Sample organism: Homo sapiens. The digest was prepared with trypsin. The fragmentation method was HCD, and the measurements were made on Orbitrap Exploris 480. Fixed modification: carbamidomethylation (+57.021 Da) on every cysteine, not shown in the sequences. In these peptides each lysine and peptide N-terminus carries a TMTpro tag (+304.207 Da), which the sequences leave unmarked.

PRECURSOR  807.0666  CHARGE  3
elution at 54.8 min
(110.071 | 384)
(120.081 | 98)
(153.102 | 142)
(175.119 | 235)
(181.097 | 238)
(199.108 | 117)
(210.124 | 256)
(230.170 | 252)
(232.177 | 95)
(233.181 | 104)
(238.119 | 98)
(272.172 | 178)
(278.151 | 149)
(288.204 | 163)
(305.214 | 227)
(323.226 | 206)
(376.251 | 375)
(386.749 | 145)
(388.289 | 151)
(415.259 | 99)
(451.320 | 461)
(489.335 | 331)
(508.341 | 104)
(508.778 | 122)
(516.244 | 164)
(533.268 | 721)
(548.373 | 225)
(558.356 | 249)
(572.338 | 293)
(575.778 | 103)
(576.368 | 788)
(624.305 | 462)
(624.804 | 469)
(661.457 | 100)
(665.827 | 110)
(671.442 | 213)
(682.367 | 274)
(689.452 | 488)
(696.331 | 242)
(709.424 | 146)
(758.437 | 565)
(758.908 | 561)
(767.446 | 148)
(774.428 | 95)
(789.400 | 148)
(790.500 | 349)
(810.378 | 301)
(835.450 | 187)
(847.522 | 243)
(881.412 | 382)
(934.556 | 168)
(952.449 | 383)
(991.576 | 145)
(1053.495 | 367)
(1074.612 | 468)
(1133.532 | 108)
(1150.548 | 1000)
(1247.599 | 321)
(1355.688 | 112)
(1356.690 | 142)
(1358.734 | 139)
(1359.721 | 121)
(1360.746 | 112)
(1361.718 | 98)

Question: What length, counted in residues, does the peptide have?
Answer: Its length is 21 residues.

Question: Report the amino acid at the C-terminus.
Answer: That is arginine (R).

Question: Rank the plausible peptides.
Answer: ALSLTGSGT[+79.9663]PPTAANYPSSSR
Probability correct: 0.99

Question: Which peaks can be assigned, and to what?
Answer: y1 = 175.119 | internal PT-H2O = 181.097 | internal PT = 199.108 | whole tag = 305.214 | b1 = 376.251 | internal LSLT = 415.259 | b2 = 489.335 | y5-NH3 = 516.244 | y5 = 533.268 | a3 = 548.373 | b3-H2O = 558.356 | y11++ = 575.778 | b3 = 576.368 | y12++ = 624.305 | y12++ 13C = 624.804 | a4 = 661.457 | y13-H3PO4++ = 665.827 | b4-H2O = 671.442 | b4 = 689.452 | y6 = 696.331 | b5 = 790.500 | y7 = 810.378 | b6 = 847.522 | y8 = 881.412 | b7 = 934.556 | y9 = 952.449 | b8 = 991.576 | y10 = 1053.495 | b9-H3PO4 = 1074.612 | y11-NH3 = 1133.532 | y11 = 1150.548 | y12 = 1247.599

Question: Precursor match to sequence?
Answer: Theoretical m/z 807.0657; mass error +1.1 ppm.

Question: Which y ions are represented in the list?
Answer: y1, y5, y6, y7, y8, y9, y10, y11 and y12.

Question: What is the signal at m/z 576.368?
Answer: m/z 576.368 corresponds to b3, i.e. the first 3 residues (ALS), charge 1+.